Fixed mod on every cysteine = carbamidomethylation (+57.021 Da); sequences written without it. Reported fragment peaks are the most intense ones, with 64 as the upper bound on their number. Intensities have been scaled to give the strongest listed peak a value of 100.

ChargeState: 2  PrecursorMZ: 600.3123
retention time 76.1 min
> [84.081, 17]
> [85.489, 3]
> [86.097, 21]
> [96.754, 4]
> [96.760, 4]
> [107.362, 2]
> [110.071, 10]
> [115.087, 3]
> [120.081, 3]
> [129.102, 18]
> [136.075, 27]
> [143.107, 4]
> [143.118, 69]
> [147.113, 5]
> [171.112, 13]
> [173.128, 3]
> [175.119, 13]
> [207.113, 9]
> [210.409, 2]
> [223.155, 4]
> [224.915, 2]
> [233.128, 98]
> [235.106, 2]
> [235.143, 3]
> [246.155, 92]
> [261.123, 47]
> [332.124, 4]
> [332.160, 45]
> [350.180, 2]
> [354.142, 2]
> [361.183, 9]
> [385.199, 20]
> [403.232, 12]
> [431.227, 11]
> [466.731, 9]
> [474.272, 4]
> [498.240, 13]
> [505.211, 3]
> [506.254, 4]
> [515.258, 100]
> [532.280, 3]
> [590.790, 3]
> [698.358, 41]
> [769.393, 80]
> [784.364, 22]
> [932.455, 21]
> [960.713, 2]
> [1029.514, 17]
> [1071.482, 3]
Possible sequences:
1. GIPYAVTHDAR (prob. 99%)
PTMs: none
Formula: C53H82N16O16
Theoretical neutral mass: 1198.6095 Da
Precursor mass error: +0.5 ppm
Bond coverage: 8 of 10
Precursor neutral mass: 1198.610 Da
Fragment annotation: 175.119 (y1), 246.155 (y2), 361.183 (y3), 498.240 (y4), 698.358 (y6), 769.393 (y7), 385.199 (y7++), 932.455 (y8), 466.731 (y8++), 1029.514 (y9), 515.258 (y9++), 171.112 (b2), 431.227 (b4), 506.254 (y9-H2O++), 143.118 (a2), 403.232 (a4), 207.113 (YA-CO internal), 233.128 (PY-CO internal), 235.106 (YA internal), 261.123 (PY internal), 332.160 (PYA internal), 354.142 (THD internal), 86.097 (immonium L/I), 110.071 (immonium H), 136.075 (immonium Y)

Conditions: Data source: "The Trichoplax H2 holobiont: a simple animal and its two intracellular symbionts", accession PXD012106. Source species: Trichoplax sp. H2. The protein sample was treated with trypsin for digestion. Acquired on Q Exactive with HCD.